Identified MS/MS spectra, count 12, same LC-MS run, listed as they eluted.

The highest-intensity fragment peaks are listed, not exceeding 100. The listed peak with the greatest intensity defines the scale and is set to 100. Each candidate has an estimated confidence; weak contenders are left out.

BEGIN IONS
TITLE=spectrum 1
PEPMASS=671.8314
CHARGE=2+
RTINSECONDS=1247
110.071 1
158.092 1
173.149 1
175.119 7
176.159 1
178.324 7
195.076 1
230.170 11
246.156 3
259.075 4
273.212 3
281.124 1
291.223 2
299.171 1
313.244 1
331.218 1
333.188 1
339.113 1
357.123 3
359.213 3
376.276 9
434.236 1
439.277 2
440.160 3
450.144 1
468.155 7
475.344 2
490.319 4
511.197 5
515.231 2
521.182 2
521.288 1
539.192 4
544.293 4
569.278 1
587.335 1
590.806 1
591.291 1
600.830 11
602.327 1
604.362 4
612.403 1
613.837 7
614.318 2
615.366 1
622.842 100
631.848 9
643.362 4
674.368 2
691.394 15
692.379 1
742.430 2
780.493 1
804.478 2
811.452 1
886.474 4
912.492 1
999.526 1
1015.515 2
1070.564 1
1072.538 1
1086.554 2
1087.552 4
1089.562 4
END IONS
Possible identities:
- (tmt)-EGQVVS(ph)TSAR (confident, 98%)
Precursor error: -0.7 ppm; From protein: Titin (Ttn, A2ASS6); Order not fixed by the main ion series: G2-Q3
Peak identities:
158.092 → y1-17
175.119 → y1
230.170 → intact tag
246.156 → y2
331.218 → a1
333.188 → y3
359.213 → b1
434.236 → y4
544.293 → b3
602.327 → y6-98
615.366 → a4
622.842 → p-98^2+
643.362 → b4
742.430 → b5
811.452 → b6-98
886.474 → y9-98
912.492 → b7-98
999.526 → b8-98
1070.564 → b9-98

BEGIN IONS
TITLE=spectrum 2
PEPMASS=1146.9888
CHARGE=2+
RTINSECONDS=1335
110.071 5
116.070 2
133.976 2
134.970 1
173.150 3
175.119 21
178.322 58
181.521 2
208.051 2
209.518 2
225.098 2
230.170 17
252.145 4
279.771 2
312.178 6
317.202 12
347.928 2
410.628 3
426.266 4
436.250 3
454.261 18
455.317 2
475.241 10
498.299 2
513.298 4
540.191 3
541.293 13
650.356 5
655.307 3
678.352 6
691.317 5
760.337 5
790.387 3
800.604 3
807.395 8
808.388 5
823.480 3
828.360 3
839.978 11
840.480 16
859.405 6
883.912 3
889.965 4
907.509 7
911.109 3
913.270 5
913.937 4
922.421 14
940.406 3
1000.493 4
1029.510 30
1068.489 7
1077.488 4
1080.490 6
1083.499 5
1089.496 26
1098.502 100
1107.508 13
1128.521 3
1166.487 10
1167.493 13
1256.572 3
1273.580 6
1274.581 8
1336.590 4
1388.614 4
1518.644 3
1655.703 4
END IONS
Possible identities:
- (tmt)-SHSHEDEDGIVS(ph)SEYHR (probable, 95%)
Precursor error: -0.7 ppm; From protein: Histidine rich calcium binding protein (Hrc, G5E8J6); Order not fixed by the main ion series: E7-D8, G9-I10, V11-S12, S13-E14
Peak identities:
110.071 → Imm-H
175.119 → y1
230.170 → intact tag
312.178 → y2
317.202 → b1
426.266 → a2
436.250 → b2-18
454.261 → b2
475.241 → y3
513.298 → a3
541.293 → b3
650.356 → a4
678.352 → b4
691.317 → y5
760.337 → y6-98
807.395 → b5
859.405 → y7-98
922.421 → b6
1029.510 → y9-98
1166.487 → b8
1167.493 → b8 M+1
1273.580 → y11-98
1274.581 → y11-98 M+1
1336.590 → b10
1388.614 → y12-98

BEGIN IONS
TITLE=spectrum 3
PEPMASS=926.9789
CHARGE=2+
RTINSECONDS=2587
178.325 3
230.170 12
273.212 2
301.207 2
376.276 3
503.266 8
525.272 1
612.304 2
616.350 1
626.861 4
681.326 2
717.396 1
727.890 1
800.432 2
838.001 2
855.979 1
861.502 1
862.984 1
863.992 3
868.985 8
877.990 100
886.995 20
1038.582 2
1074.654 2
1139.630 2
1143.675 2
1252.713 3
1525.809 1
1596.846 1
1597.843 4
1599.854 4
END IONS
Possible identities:
- (tmt)-ASDITK(tmt)S(ph)SC(mmts)K(tmt) (confident, 98%)
Precursor error: -0.6 ppm; From protein: Titin (Ttn, A2ASS6); Order not fixed by the main ion series: S2-D3
Peak identities:
230.170 → intact tag
273.212 → a1
301.207 → b1
376.276 → y1
503.266 → b3
525.272 → y2
612.304 → y3
616.350 → b4
626.861 → y7-98^2+
681.326 → y4-98
717.396 → b5
727.890 → y9-98^2+
877.990 → p-98^2+
1038.582 → y5-98
1074.654 → b6
1139.630 → y6-98
1143.675 → b7-98
1252.713 → y7-98

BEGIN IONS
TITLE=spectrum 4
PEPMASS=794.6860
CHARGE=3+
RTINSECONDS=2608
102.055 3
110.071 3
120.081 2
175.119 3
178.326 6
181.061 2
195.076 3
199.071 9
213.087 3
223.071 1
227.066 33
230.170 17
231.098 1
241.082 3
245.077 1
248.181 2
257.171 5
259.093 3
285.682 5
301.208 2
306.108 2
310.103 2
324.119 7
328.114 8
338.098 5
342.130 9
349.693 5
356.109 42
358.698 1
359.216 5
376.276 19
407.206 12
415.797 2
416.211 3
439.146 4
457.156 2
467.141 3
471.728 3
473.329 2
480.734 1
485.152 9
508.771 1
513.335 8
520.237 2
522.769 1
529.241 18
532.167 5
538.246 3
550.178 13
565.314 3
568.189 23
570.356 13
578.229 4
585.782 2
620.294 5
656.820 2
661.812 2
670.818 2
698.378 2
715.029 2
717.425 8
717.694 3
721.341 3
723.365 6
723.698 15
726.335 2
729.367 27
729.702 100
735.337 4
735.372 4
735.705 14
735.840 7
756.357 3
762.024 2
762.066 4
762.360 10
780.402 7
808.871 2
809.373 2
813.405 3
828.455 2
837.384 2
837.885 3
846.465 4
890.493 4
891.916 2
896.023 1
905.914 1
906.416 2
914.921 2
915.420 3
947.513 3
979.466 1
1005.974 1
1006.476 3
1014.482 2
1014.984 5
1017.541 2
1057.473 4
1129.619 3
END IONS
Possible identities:
- (tmt)-AS(ph)RGDDEDIS(ph)TEFGHK(tmt) (probable, 95%)
- (tmt)-AS(ph)RGDDEDIST(ph)EFGHK(tmt) (unlikely, 5%)
The doubt is over which residue is modified.
Precursor error: +0.8 ppm; From protein: Histidine-rich calcium-binding protein (Hrc, Q9WVE4); Order not fixed by the main ion series: S2-D8, I9-S10
Peak identities (top candidate):
102.055 → Imm-E
110.071 → Imm-H
120.081 → Imm-F
230.170 → intact tag
257.171 → y2^2+
285.682 → y3^2+
301.208 → b1
349.693 → b5-98^2+
359.216 → y4^2+
376.276 → y1
407.206 → b6-98^2+
471.728 → b7-98^2+
508.771 → y7-98^2+
513.335 → y2
529.241 → b8-98^2+
565.314 → y8-98^2+
570.356 → y3
578.229 → b8^2+
585.782 → b9-98^2+
698.378 → b5-98
717.425 → y4
762.024 → p-98^3+
813.405 → b6-98
828.455 → y5-18
846.465 → y5
947.513 → y6
1057.473 → b8-98
1129.619 → y8-98

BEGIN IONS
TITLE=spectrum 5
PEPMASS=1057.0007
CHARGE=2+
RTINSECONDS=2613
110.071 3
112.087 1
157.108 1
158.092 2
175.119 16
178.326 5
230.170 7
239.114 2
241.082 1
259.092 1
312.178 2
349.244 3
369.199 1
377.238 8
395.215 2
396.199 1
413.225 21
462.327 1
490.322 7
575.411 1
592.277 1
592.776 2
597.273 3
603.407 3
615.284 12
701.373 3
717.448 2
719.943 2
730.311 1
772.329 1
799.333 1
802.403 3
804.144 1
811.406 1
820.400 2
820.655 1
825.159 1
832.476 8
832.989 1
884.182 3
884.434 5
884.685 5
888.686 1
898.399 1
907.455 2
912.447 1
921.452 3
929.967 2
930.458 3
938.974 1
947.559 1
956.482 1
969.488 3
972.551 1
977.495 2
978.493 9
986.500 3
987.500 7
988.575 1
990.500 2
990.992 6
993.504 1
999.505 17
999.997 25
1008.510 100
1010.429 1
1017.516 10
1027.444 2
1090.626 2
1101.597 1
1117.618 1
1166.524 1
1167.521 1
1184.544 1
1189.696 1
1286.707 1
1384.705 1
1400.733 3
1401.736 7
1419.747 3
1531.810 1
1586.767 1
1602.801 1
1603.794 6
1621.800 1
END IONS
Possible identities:
- (tmt)-FIINDREVS(ph)DSDTHR (confident, 99%)
Precursor error: +1.3 ppm; From protein: Myomesin 2 (Myom2, Q14BI5); Order not fixed by the main ion series: V8-S9, S11-D12
Peak identities:
110.071 → Imm-H
112.087 → Imm-R-17
157.108 → y1-18
158.092 → y1-17
175.119 → y1
230.170 → intact tag
312.178 → y2
349.244 → a1
377.238 → b1
395.215 → y3-18
396.199 → y3-17
413.225 → y3
462.327 → a2
490.322 → b2
575.411 → a3
592.277 → y10-98^2+
597.273 → y5-18
603.407 → b3
615.284 → y5
717.448 → b4
730.311 → y6
799.333 → y7-98
832.476 → b5
898.399 → y8-98
988.575 → b6
1027.444 → y9-98
1117.618 → b7
1400.733 → b10-98
1602.801 → b12-98

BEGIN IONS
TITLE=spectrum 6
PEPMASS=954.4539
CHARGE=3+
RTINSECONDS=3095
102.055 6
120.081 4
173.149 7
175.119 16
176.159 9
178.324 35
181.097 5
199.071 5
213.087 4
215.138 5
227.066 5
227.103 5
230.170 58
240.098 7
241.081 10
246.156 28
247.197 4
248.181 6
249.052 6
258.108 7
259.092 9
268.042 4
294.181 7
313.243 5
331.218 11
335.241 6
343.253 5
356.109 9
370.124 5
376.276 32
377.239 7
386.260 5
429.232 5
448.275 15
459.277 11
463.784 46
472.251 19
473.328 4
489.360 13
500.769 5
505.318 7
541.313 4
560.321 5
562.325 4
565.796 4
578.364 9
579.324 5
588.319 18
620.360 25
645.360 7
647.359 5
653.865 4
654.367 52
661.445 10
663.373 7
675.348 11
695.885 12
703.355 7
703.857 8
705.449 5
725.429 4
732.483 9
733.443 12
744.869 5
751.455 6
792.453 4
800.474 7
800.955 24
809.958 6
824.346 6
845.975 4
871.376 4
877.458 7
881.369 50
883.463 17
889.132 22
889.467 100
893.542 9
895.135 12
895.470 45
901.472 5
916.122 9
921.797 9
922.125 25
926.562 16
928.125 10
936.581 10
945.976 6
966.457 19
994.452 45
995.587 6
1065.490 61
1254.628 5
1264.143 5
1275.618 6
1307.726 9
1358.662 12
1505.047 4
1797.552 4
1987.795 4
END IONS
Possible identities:
- (tmt)-TQESC(mmts)GIAPLT(ph)PSQS(ph)PK(tmt)PEAR (confident, 98%)
Precursor error: +3.2 ppm; From protein: Heat shock 70 kDa protein 12B (Hspa12b, Q9CZJ2); Order not fixed by the main ion series: P9-L10, P12-S15, P16-K17, P18-E19
Peak identities:
102.055 → Imm-E
175.119 → y1
230.170 → intact tag
246.156 → y2
331.218 → b1
459.277 → b2
463.784 → y6^2+
472.251 → y4
560.321 → a3
562.325 → y8-98^2+
588.319 → b3
647.359 → a4
654.367 → y10-98^2+
675.348 → b4
703.355 → y10^2+
703.857 → y10^2+ M+1
744.869 → y11-98^2+
824.346 → b5
881.369 → b6
921.797 → p-98^3+
922.125 → p-98^3+ M+1
926.562 → y6
966.457 → a7
994.452 → b7
995.587 → y7-98
1065.490 → b8
1275.618 → b10
1307.726 → y10-98
1358.662 → b11-98

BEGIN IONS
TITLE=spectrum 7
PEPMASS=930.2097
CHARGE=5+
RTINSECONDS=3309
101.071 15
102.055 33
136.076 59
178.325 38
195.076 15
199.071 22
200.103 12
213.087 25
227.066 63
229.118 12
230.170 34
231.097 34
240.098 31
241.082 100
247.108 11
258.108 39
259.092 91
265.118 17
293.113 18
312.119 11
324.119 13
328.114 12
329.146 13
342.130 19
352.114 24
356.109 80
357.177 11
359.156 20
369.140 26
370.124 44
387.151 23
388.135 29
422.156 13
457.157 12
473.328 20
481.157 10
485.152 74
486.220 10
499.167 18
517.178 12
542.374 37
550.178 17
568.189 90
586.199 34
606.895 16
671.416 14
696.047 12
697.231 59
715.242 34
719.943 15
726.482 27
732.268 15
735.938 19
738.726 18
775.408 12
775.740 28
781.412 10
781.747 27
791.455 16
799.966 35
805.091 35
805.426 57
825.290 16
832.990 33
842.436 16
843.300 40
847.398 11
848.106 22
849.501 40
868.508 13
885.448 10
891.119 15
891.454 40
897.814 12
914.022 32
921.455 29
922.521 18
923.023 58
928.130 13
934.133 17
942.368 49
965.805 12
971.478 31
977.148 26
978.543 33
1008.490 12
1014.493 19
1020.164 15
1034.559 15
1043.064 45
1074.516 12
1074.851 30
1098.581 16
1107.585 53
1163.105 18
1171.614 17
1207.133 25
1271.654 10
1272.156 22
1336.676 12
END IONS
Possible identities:
- (ac)-S(ph)DEETEQVEEQYEEEEEAQEEEEVQEEEK(tmt)PRPK(tmt) (confident, 99%)
Precursor error: -0.0 ppm; From protein: Isoform B2e17 of Troponin T, fast skeletal muscle (Tnnt3, Q9QZ47-8); Order not fixed by the main ion series: S1-Q11, P30-R31, P32-K33
Peak identities:
101.071 → Imm-Q
102.055 → Imm-E
136.076 → Imm-Y
200.103 → int. AQ
213.087 → int. ET-18
227.066 → b2-98
229.118 → int. VE
230.170 → intact tag
231.097 → int. ET
240.098 → int. EQ-18
241.082 → int. EE-18
258.108 → int. EQ
259.092 → int. EE
265.118 → int. YE-28
293.113 → int. YE
329.146 → int. EAQ
356.109 → b3-98
357.177 → int. EQV
359.156 → int. TEQ
369.140 → int. EEQ-18
370.124 → int. EEE-18
387.151 → int. EEQ
388.135 → int. EEE
422.156 → int. YEE
473.328 → y2
485.152 → b4-98
486.220 → int. EQVE
517.178 → int. EEEE
542.374 → y5^2+
586.199 → b5-98
606.895 → y6^2+
671.416 → y7^2+
715.242 → b6-98
726.482 → y4
735.938 → y8^2+
738.726 → y14^3+
781.412 → y15^3+
781.747 → y15^3+ M+1
791.455 → y9-17^2+
799.966 → y9^2+
805.091 → y16^3+
805.426 → y16^3+ M+1
843.300 → b7-98
848.106 → y17^3+
849.501 → y10^2+
891.119 → y18^3+
891.454 → y18^3+ M+1
914.022 → y11^2+
934.133 → y19^3+
942.368 → b8-98
977.148 → y20^3+
978.543 → y12^2+
1020.164 → y21^3+
1034.559 → y13-17^2+
1043.064 → y13^2+
1074.516 → y22^3+
1074.851 → y22^3+ M+1
1098.581 → y14-18^2+
1107.585 → y14^2+
1163.105 → y15-17^2+
1171.614 → y15^2+
1207.133 → y16^2+
1271.654 → y17^2+
1272.156 → y17^2+ M+1

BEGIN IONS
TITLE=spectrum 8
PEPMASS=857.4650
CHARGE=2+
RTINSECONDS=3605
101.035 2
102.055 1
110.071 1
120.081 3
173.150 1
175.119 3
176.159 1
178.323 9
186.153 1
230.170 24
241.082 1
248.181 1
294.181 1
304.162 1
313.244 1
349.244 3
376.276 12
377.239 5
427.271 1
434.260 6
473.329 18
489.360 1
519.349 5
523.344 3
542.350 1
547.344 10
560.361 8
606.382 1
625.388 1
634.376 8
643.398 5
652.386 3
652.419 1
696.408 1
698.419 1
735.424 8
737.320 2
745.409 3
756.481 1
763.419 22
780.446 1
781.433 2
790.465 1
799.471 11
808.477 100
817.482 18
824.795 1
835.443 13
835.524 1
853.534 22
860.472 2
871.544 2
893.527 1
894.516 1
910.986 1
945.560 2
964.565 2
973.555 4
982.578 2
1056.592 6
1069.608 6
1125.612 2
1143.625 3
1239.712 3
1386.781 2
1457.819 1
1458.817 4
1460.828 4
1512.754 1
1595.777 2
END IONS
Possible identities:
- (tmt)-FGISEPLT(ph)SPK(tmt) (probable, 95%)
Precursor error: -0.1 ppm; From protein: Titin (Ttn, A2ASS6); Order not fixed by the main ion series: none
Peak identities:
102.055 → Imm-E
120.081 → Imm-F
230.170 → intact tag
349.244 → a1
376.276 → y1
377.239 → b1
427.271 → y6-98^2+
434.260 → b2
473.329 → y2
519.349 → a3
542.350 → y3-18
547.344 → b3
560.361 → y3
606.382 → a4
634.376 → b4
643.398 → y4-98
735.424 → a5
745.409 → b5-18
756.481 → y5-98
763.419 → b5
808.477 → p-98^2+
853.534 → y6-98
860.472 → b6
945.560 → a7
973.555 → b7
982.578 → y7-98
1056.592 → b8-98
1069.608 → y8-98
1143.625 → b9-98
1239.712 → y10-98

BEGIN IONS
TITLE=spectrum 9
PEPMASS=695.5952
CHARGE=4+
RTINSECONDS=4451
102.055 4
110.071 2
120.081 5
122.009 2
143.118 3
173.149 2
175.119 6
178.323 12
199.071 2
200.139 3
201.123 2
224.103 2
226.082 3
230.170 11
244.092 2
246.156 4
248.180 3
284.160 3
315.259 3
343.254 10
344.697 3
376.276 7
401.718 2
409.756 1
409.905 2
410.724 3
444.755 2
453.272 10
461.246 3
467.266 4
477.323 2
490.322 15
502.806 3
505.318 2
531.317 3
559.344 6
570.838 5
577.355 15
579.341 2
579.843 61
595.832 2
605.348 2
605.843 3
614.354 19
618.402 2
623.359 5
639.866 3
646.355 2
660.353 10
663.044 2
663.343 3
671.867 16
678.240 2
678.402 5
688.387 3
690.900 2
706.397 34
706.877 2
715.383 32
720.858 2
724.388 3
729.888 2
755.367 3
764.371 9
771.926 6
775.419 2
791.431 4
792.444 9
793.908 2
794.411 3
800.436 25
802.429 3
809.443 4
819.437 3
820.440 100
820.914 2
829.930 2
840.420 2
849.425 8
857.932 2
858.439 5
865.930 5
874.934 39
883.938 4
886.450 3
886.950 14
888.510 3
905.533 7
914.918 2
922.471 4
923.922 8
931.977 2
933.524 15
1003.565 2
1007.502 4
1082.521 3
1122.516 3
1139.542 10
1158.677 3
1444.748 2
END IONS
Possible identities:
- (tmt)-IFSENIC(mmts)GLSDS(ph)PGVSK(tmt)NTAR (confident, 99%)
Precursor error: +1.1 ppm; From protein: Myosin-binding protein C, fast-type (Mybpc2, Q5XKE0); Order not fixed by the main ion series: N18-T19
Peak identities:
102.055 → Imm-E
120.081 → Imm-F
175.119 → y1
201.123 → int. LS
226.082 → int. EN-18
230.170 → intact tag
244.092 → int. EN
246.156 → y2
315.259 → a1
343.254 → b1
409.756 → y5^2+
444.755 → y6-17^2+
453.272 → y6^2+
461.246 → y4
490.322 → b2
502.806 → y7^2+
531.317 → y8^2+
559.344 → b3-18
570.838 → y9-18^2+
577.355 → b3
579.843 → y9^2+
614.354 → y10-98^2+
663.343 → y10^2+
671.867 → y11-98^2+
678.402 → a4
688.387 → b4-18
706.397 → b4
715.383 → y12-98^2+
720.858 → y11^2+
755.367 → y12-18^2+
764.371 → y12^2+
771.926 → y13-98^2+
792.444 → a5
800.436 → y14-98^2+
802.429 → b5-18
820.440 → b5
820.914 → y13^2+
840.420 → y14-18^2+
849.425 → y14^2+
874.934 → y15-98^2+
888.510 → y6-17
905.533 → y6
914.918 → y15-18^2+
923.922 → y15^2+
933.524 → b6
1082.521 → b7
1122.516 → b8-17
1139.542 → b8
1158.677 → y9

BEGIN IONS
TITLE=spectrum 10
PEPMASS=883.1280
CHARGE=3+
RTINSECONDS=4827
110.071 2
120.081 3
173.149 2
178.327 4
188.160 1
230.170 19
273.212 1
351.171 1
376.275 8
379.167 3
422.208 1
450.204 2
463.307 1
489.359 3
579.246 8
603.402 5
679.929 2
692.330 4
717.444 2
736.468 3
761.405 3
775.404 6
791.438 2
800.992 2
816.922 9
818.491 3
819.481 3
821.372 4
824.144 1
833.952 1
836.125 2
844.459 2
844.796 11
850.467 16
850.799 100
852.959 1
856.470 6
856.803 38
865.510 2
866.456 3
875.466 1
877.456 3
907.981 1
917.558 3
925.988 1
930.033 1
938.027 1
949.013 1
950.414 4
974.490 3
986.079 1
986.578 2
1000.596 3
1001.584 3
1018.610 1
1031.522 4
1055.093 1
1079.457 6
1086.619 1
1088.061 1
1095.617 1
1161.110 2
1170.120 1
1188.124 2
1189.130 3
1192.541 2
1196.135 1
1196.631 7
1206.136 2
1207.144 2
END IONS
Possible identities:
- (tmt)-C(mmts)AELEEELK(tmt)T(ph)VTNNLK(tmt) (confident, 99%)
Precursor error: +0.1 ppm; From protein: Tropomyosin alpha-1 chain (Tpm1, P58771); Order not fixed by the main ion series: none
Peak identities:
230.170 → intact tag
351.171 → a1
376.275 → y1
379.167 → b1
422.208 → a2
450.204 → b2
489.359 → y2
579.246 → b3
603.402 → y3
692.330 → b4
717.444 → y4
775.404 → b9^2+
816.922 → b10-98^2+
818.491 → y5
821.372 → b5
850.467 → p-98^3+
866.456 → b11-98^2+
877.456 → p-17^3+
917.558 → y6
950.414 → b6
986.079 → y13-98^2+
986.578 → y13-98^2+ M+1
1000.596 → y7-98
1079.457 → b7
1192.541 → b8

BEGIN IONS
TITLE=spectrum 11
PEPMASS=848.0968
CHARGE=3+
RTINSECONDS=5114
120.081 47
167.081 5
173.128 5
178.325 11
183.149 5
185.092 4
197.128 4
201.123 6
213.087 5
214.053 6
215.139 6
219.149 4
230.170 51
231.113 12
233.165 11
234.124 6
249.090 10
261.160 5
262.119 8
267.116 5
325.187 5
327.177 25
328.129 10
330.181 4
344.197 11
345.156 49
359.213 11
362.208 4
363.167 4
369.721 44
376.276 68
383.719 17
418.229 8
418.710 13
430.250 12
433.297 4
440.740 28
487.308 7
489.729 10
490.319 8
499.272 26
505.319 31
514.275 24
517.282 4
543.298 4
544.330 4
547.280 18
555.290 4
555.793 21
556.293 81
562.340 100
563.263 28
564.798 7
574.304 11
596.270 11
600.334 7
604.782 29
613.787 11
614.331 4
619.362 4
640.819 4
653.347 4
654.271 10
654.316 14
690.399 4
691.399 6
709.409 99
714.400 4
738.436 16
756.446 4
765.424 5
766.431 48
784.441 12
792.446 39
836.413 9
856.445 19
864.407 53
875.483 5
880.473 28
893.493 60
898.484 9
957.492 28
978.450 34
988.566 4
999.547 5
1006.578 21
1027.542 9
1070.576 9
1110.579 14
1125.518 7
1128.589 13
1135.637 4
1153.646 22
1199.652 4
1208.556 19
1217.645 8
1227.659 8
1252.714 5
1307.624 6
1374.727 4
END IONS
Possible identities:
- (tmt)-EAS(ph)GPINFTVFLTM(ox)FGEK(tmt) (confident, 99%)
Precursor error: +2.1 ppm; Order not fixed by the main ion series: S3-G4, P5-I6, T9-V10
Peak identities:
120.081 → Imm-F
173.128 → int. TV-28
197.128 → int. LT-18
201.123 → int. TV
215.139 → int. LT
230.170 → intact tag
233.165 → int. FL-28
234.124 → int. NF-28
249.090 → int. TM(ox)
261.160 → int. FL
262.119 → int. NF
325.187 → int. PIN
344.197 → int. FLT-18
345.156 → int. NFT-18
359.213 → b1
362.208 → int. FLT
363.167 → int. NFT
376.276 → y1
430.250 → b2
487.308 → y2-18
499.272 → b3-98
505.319 → y2
544.330 → y3-18
556.293 → b4-98
562.340 → y3
653.347 → b5-98
654.271 → b4
691.399 → y4-18
709.409 → y4
766.431 → b6-98
792.446 → y5-64
836.413 → a6
856.445 → y5
864.407 → b6
880.473 → b7-98
893.493 → y6-64
957.492 → y6
978.450 → b7
1006.578 → y7-64
1027.542 → b8-98
1070.576 → y7
1125.518 → b8
1128.589 → b9-98
1153.646 → y8-64
1208.556 → b9-18
1217.645 → y8
1227.659 → b10-98
1252.714 → y9-64
1307.624 → b10-18
1374.727 → b11-98

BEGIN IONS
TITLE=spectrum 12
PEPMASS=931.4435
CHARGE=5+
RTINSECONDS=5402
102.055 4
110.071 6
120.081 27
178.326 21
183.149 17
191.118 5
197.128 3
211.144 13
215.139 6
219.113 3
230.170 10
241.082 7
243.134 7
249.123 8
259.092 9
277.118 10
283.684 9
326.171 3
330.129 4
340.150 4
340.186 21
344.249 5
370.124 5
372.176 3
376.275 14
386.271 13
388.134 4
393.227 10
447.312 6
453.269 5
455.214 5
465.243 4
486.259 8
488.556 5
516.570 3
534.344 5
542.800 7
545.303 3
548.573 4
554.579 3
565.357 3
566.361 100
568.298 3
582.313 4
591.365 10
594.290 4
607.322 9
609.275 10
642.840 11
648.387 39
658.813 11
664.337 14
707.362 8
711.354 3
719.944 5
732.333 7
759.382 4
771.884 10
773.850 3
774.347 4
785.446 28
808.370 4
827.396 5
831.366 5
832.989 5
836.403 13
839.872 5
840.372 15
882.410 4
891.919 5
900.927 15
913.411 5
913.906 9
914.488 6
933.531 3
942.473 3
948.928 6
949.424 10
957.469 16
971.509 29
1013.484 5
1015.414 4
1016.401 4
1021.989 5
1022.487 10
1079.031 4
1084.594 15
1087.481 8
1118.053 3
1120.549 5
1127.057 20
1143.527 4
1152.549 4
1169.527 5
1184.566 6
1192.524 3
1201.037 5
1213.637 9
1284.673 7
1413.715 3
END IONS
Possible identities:
- (tmt)-RPT(ph)PPASGNEM(ox)TNFAFELDPLELEEEEAELGEHGGSAK(tmt) (confident, 99%)
Precursor error: +3.0 ppm; Order not fixed by the main ion series: P2-T3, P4-A6, S7-N9, T12-N13, F16-L18, P20-L21
Peak identities:
102.055 → Imm-E
110.071 → Imm-H
120.081 → Imm-F
183.149 → int. PL-28
191.118 → int. FA-28
211.144 → int. PL
215.139 → int. EL-28
219.113 → int. FA
230.170 → intact tag
241.082 → int. EE-18
243.134 → int. EL
249.123 → int. FE-28
259.092 → int. EE
277.118 → int. FE
283.684 → b3-98^2+
326.171 → int. LDP
330.129 → int. EEA
340.186 → int. PLE
370.124 → int. EEE-18
372.176 → int. ELE
376.275 → y1
386.271 → b1
388.134 → int. EEE
393.227 → y6^2+
447.312 → y2
453.269 → int. PLEL
455.214 → int. ELDP
465.243 → b6^2+
486.259 → y8^2+
534.344 → y3
542.800 → y9^2+
545.303 → b9-98^2+
566.361 → b3-98
582.313 → int. PLELE
591.365 → y4
594.290 → b9^2+
607.322 → y10^2+
642.840 → y11^2+
648.387 → y5
658.813 → b10^2+
664.337 → b3
707.362 → y12^2+
711.354 → int. PLELEE
732.333 → b11^2+
771.884 → y13^2+
773.850 → b12-18^2+
774.347 → b12-17^2+
785.446 → y6
827.396 → y14-18^2+
831.366 → b13-17^2+
836.403 → y14^2+
839.872 → b13^2+
891.919 → y15-18^2+
900.927 → y15^2+
913.411 → b14^2+
913.906 → b14^2+ M+1
914.488 → y7
948.928 → b15^2+
949.424 → b15^2+ M+1
957.469 → y16^2+
971.509 → y8
1013.484 → y17-17^2+
1021.989 → y17^2+
1022.487 → y17^2+ M+1
1084.594 → y9
1118.053 → y19-18^2+
1127.057 → y19^2+
1143.527 → b18^2+
1184.566 → y20^2+
1192.524 → b19-17^2+
1201.037 → b19^2+
1213.637 → y10
1284.673 → y11
1413.715 → y12

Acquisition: Origin (species): Mus musculus. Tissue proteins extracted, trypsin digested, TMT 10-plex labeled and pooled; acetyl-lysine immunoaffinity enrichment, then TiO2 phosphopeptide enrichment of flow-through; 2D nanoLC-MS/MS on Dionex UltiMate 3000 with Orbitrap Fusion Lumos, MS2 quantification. Sample conditions: strain: C57BL/6J; material: quadriceps muscle; extract: TiO2 phosphopeptide enrichment (acetyl-lysine flow-through); sex: male; mixed groups: young, aged, aged + Corylin, pooled reference. Cleaved with trypsin. The experiment used Orbitrap Fusion Lumos as its mass spectrometer.